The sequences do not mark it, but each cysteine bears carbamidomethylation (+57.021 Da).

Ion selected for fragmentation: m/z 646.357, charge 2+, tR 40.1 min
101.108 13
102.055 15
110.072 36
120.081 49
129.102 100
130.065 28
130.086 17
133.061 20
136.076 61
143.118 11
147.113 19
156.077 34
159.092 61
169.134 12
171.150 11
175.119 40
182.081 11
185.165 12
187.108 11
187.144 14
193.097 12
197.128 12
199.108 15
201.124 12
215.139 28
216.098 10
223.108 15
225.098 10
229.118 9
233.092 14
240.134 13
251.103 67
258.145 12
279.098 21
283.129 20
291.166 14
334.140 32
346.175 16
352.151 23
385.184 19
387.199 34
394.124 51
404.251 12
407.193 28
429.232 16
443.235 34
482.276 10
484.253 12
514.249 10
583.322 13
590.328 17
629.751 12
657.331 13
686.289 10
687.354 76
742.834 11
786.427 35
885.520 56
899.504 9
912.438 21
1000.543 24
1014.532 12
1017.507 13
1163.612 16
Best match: KYDPVVWLGSK, high
PTMs: none | Chemical formula: C62H94N14O16 | Bond coverage: 7 of 10 | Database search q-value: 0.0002 | Source protein: Probable succinate dehydrogenase [iron-sulfur subunit] (Succinic dehydrogenase) (Rv0247c, O53669) | Location: 234-244 | Taxon: Mycobacterium tuberculosis | Order not fixed by the main ion series: P4-V6, G9-S10
Annotation:
101.108 → a1+
129.102 → y1-H2O+
130.086 → y1-NH3+
136.076 → Imm-Y
147.113 → y1+
159.092 → Imm-W
240.134 → internal LGS-H2O
258.145 → internal LGS
291.166 → y3+
404.251 → y4+
407.193 → b3+
482.276 → internal PVVW
590.328 → y5+
885.520 → y8+
1000.543 → y9+
1163.612 → y10+
Probable co-eluting peptide: DYDLVGNNLGGR [z=2] - y1+ 175.119, b2+ 279.098, b3+ 394.124, y7+ 687.354, y8+ 786.427, y9+ 899.504, y10+ 1014.532

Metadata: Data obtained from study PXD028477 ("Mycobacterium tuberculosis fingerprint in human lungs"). The study's record names Homo sapiens and Mycobacterium tuberculosis H37Rv. Recorded for this sample: material: exhaled breath condensate; extract: total protein, trypsin digest. Protein digestion was performed with trypsin. Source instrument: Q Exactive HF-X.